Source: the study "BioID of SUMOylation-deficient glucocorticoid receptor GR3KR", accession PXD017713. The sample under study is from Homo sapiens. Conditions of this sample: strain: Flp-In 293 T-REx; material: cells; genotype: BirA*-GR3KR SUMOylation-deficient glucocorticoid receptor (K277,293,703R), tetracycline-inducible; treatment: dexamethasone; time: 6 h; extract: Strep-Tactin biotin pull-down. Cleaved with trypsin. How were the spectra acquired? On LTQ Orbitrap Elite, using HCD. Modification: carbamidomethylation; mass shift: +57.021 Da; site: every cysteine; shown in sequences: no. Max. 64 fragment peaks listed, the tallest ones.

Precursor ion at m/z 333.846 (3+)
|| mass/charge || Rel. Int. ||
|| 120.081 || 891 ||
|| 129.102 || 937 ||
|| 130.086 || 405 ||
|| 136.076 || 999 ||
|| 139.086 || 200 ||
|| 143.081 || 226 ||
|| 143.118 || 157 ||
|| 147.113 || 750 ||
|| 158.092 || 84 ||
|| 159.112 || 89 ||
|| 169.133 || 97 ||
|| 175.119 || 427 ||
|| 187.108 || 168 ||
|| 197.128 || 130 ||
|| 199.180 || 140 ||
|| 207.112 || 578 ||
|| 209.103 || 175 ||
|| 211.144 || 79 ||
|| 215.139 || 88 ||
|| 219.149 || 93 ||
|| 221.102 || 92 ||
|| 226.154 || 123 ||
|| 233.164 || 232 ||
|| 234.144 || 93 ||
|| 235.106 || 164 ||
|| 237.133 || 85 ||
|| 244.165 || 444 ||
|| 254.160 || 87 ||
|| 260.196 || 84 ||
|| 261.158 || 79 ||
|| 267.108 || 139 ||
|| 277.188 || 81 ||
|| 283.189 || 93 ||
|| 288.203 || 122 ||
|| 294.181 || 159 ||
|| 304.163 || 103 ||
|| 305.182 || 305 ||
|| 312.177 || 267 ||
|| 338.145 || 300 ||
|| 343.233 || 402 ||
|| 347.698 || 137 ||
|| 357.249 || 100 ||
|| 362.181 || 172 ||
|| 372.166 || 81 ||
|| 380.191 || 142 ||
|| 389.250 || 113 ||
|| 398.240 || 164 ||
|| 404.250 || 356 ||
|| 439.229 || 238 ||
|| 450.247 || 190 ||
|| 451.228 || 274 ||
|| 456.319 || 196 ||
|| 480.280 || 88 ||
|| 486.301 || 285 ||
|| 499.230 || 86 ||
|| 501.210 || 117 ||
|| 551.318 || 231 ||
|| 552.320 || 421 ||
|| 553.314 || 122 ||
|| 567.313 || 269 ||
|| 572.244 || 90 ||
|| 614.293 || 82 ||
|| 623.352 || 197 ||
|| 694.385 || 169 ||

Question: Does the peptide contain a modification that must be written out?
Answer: Modifications to report: none.

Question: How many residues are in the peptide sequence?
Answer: It has 9 residues.

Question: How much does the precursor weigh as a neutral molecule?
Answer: 998.516 Da, i.e. (m/z − 1.00728) × 3.

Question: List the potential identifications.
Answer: AAYAHELPK 99%

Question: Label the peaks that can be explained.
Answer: {"136.076": "immonium Y", "129.102": "y1-H2O", "147.113": "y1", "244.165": "y2", "130.086": "y1-NH3", "338.145": "int AHE", "451.228": "int AHEL", "312.177": "y5++", "143.081": "b2", "623.352": "y5", "362.181": "int HEL-H2O", "694.385": "y6", "380.191": "int HEL", "347.698": "y6++", "226.154": "y2-H2O", "501.210": "int YAHE", "357.249": "y3", "372.166": "int YAH"}

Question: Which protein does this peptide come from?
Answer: Large ribosomal subunit protein uL18 (RPL5, P46777), residues 77 to 85.

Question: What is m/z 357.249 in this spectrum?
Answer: The peak at m/z 357.249 comes from y3, that is, the last 3 residues (LPK), charge 1+.